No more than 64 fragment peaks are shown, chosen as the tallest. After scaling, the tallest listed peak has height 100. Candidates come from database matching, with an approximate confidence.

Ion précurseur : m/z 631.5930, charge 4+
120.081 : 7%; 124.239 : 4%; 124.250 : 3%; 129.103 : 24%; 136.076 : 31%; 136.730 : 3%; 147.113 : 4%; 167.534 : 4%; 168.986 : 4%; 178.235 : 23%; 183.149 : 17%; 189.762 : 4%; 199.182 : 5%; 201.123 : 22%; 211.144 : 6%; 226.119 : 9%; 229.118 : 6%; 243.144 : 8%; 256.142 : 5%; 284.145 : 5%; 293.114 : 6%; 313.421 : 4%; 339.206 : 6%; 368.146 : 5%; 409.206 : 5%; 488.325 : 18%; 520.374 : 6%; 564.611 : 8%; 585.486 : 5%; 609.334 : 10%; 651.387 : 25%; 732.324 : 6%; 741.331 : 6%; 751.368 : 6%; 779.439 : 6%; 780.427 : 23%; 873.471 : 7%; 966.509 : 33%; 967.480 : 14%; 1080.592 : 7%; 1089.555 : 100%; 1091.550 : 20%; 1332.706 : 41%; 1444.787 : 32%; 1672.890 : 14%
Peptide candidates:
1. KIVFYEADLLNKPQINDIFDK - 0.99
Chemical formula: C118H183N27O34
Calculated mass: 2522.3421 Da
Error: +0.3 ppm
Bonds covered: 11 of 20
Organism: Trichoplusia ni
Fragment matches: imm(F) (120.081); y1-H2O (129.103); imm(Y) (136.076); y1 (147.113); internal DL-CO (201.123); internal PQ (226.119); internal DL (229.118); internal NK (243.144); internal YE (293.114); internal PQI (339.206); y3 (409.206); b4 (488.325); y10^2+ (609.334); b5 (651.387); y6 (751.368); y13^2+ (779.439); b6 (780.427); b8 (966.509); y9 (1089.555); y12 (1444.787); y14 (1672.890)

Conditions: Species listed for the study: Spodoptera frugiperda and Trichoplusia ni. Conditions of this sample: strain: High Five; material: cells; extract: tryptic peptides, high pH reversed-phase prefractionated; method: MaxQuant Andromeda peak list, HCD FTMS. The sample was digested using trypsin. Peaks come from MaxQuant's processed lists, in which most multiply charged fragments are given as 1+.